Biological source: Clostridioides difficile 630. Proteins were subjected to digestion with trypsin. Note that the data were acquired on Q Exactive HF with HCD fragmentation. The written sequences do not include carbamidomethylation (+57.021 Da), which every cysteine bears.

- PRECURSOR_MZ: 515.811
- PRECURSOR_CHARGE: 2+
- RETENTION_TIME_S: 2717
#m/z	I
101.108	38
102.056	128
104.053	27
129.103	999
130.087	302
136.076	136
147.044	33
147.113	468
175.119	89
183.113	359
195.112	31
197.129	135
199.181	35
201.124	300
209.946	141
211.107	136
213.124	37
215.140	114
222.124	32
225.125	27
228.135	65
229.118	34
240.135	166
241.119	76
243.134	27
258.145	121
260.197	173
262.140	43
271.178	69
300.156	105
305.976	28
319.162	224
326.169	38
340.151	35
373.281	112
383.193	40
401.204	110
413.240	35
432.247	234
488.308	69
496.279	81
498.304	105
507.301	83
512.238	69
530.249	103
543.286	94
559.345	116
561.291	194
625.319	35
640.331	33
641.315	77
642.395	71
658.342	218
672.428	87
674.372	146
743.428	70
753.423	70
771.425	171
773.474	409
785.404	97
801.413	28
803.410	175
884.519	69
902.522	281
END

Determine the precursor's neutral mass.
1029.607 Da [(m/z − 1.00728) × 2].

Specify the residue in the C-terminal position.
Residue: lysine (K).

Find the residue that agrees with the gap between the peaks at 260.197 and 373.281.
A residue mass of 113.084, that of leucine or isoleucine (L/I), matches the observed gap of 113.084.

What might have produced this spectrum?
KETIADIIK
How sure: very high, 99%

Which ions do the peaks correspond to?
m/z 129.103: y1-H2O
m/z 147.113: y1
m/z 773.474: y7
m/z 130.087: y1-NH3
m/z 902.522: y8
m/z 658.342: b6
m/z 260.197: y2
m/z 771.425: b7
m/z 240.135: b2-H2O
m/z 102.056: immonium E
m/z 258.145: b2
m/z 559.345: y5
m/z 373.281: y3
m/z 401.204: int TIAD
m/z 300.156: int IAD
m/z 672.428: y6
m/z 507.301: precursor-NH3 2+
m/z 641.315: b6-NH3
m/z 241.119: b2-NH3
m/z 753.423: b7-H2O
m/z 743.428: a7
m/z 488.308: y4
m/z 884.519: b8
m/z 101.108: a1
m/z 413.240: int IADI
m/z 640.331: b6-H2O
Apparently also in the isolation window: EVEIEIGDK (2+, m/z 516.27): b2 229.118, y2 262.140, y3 319.162, y4 432.247, y5 561.291, y6 674.372, y7 803.410